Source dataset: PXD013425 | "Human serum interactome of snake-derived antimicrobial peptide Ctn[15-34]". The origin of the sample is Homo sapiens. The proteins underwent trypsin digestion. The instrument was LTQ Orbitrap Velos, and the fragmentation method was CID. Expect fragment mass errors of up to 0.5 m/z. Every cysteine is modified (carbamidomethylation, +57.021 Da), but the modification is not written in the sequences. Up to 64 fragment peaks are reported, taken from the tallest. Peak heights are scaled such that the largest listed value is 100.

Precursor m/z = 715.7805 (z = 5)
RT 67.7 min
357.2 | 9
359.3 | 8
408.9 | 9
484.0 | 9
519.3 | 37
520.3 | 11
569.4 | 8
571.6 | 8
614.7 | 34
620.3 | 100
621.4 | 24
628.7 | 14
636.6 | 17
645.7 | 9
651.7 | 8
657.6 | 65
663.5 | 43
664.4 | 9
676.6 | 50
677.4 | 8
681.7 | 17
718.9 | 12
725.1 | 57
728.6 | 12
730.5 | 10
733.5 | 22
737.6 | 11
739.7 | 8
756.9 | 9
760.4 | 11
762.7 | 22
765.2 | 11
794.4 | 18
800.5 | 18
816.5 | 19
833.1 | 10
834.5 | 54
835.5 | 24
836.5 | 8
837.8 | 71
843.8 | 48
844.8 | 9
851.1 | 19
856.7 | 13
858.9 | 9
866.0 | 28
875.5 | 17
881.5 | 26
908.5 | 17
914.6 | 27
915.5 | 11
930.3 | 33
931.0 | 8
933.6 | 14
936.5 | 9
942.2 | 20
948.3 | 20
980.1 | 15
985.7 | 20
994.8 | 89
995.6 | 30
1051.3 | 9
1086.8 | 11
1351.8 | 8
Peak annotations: 359.3 is y3 +LAR, 519.3 is y4 +C, 620.3 is y5 +T, 733.5 is y6 +L, 834.5 is y7 +T, 933.6 is y8 +V, 737.6 is y13++, 866.0 is b16++, 930.3 is b17++ +E, 994.8 is b18++ +E, 843.8 is b23+++, 816.5 is y7-H2O, 725.1 is b20+++ or b13++, 520.3 is y4 isotope, 621.4 is y5 isotope, 835.5 is y7 isotope
ID: SGN(deam)TFRPEVHLLPPPSEELALNELVTLTCLAR
Confidence: low
Could also be: SGNTFRPEVHLLPPPSEELALN(deam)ELVTLTCLAR [very low]; SGNTFRPEVHLLPPPSEELALNELVTLTCLAR as its M+1 isotope [very low]